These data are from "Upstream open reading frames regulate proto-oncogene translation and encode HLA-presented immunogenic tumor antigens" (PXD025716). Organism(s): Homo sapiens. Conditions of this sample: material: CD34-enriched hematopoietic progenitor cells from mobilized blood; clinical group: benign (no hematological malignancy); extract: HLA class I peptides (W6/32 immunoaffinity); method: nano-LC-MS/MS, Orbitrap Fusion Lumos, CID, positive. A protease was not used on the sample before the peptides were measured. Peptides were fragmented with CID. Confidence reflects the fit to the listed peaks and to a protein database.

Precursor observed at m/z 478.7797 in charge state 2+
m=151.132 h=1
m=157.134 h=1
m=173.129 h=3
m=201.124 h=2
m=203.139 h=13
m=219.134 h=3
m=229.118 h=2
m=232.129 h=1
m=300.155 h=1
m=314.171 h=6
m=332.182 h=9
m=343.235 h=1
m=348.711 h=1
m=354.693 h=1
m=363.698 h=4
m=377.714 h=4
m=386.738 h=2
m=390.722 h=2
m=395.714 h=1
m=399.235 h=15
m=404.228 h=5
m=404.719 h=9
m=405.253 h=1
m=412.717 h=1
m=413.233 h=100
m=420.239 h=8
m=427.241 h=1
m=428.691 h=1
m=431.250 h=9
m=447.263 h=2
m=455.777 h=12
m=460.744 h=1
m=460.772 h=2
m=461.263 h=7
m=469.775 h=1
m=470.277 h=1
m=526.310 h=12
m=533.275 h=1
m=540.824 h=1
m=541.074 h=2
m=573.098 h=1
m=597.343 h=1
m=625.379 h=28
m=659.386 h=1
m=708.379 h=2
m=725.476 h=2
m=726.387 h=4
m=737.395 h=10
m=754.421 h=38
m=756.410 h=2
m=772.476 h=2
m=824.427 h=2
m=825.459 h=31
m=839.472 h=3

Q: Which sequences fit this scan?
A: GRVNVVEAL (very high)

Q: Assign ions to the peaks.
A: 203.139 is y2+, 332.182 is y3+, 431.250 is y4+, 427.241 is b4+, 526.310 is b5+, 625.379 is b6+, 754.421 is b7+, 377.714 is b7++, 825.459 is b8+, 413.233 is b8++, 314.171 is y3-H2O+, 737.395 is b7-NH3+, 404.228 is b8-H2O++, 404.719 is b8-NH3++, 469.775 is p-H2O++, 201.124 is int VE-CO, 229.118 is int VE, 300.155 is int VEA

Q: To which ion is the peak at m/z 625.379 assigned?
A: Ion: b6+. m/z: 625.379. Corresponds to the first 6 residues (GRVNVV), charge 1+.

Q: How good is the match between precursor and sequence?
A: m/z calculated: 478.7798. Resulting error: -0.2 ppm.